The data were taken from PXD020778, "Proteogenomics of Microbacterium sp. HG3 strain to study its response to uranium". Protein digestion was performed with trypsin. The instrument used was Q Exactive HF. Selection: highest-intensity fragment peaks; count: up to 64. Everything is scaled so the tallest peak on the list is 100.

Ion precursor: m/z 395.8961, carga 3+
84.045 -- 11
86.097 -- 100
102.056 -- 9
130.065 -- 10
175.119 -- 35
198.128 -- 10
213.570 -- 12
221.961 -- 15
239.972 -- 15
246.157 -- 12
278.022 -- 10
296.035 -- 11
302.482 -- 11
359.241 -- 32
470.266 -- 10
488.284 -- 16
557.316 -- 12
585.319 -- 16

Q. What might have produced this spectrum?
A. IREWIEIAR
P(correct): 99%
Alternatives: none in contention

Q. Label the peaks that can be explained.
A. imm E-H2O (84.045) | imm L/I (86.097) | imm E (102.056) | y1 (175.119) | y2 (246.157) | y3 (359.241) | y4 (488.284) | b4 (585.319)

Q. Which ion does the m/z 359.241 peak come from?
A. Peak at m/z 359.241, assigned y3: the last 3 residues (IAR), charge 1+.